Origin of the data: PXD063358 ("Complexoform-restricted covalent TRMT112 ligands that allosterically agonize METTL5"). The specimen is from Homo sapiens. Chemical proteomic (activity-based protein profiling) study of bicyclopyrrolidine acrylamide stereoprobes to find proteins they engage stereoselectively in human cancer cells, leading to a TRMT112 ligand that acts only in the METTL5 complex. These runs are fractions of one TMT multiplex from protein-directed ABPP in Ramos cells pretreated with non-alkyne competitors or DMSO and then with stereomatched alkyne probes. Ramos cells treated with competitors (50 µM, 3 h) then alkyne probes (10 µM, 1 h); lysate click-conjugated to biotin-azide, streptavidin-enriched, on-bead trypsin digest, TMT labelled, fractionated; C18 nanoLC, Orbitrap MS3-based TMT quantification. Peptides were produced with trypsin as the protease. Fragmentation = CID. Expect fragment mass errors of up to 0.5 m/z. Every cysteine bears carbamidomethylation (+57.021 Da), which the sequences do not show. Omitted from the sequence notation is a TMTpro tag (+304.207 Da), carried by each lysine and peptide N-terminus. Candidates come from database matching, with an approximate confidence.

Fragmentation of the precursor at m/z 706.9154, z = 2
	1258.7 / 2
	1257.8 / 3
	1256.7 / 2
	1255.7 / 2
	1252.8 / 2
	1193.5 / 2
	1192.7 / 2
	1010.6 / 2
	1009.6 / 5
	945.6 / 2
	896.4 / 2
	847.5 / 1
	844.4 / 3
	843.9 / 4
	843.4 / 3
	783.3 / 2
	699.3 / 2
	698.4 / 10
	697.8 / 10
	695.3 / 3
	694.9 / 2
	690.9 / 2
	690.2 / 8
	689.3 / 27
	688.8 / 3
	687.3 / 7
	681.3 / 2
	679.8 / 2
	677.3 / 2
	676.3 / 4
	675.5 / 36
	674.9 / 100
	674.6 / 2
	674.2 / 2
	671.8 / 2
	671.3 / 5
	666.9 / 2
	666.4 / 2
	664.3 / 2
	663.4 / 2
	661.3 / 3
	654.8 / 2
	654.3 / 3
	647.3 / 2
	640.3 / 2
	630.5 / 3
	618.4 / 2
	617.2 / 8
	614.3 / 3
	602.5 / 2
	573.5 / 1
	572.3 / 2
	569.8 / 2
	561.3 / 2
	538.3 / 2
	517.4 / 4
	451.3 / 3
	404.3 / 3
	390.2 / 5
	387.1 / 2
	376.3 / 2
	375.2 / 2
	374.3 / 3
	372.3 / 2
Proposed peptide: VLIFTQMTR [speculative]; alternatively VLIFSQM[Oxidation]VR [speculative]
More than one peptide fits the precursor and some of the fragments.
Observed mass: 1411.816 Da
Ions assigned under the best match: {"783.3": "y6", "1009.6": "y8", "404.3": "b1", "630.5": "b3", "390.2": "y3-NH3", "376.3": "a1", "697.8": "precursor-H2O 2+", "1010.6": "y8 isotope"}